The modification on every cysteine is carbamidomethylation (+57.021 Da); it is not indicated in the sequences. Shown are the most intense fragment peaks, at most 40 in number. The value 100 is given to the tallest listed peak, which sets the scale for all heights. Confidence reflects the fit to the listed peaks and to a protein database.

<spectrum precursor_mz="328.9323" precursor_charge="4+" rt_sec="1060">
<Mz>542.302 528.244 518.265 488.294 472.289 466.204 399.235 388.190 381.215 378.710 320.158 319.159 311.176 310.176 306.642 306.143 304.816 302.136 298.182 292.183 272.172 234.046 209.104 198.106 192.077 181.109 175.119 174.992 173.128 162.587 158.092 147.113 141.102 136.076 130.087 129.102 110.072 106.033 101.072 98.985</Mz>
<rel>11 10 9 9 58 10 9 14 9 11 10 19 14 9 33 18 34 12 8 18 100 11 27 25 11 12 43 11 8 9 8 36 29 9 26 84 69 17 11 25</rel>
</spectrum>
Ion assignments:
| m/z | ion |
|---|---|
| 158.092 | y1-NH3 |
| 175.119 | y1 |
| 488.294 | y5 |
| 542.302 | y6-NH3 |
Proposed sequence: GKPASGAGAGAGAGKR
Conf.: toss-up
Neutral mass: 1311.700 Da

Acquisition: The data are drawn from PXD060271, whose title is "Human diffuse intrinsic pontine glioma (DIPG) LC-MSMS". This sample is of Homo sapiens origin. The study examines how H3.3K27M oncohistones drive CREB5/ID1 expression to sustain stem-like states in diffuse intrinsic pontine glioma (DIPG) cells, and how CREB5 works with the chromatin remodeler BRG1. This dataset is an anti-Flag immunoprecipitation mass spectrometry experiment in DIPG cells, comparing a Flag-tagged bait with an empty vector control. The peptides result from digestion with trypsin. Instrument: Q Exactive HF (fragmentation by HCD).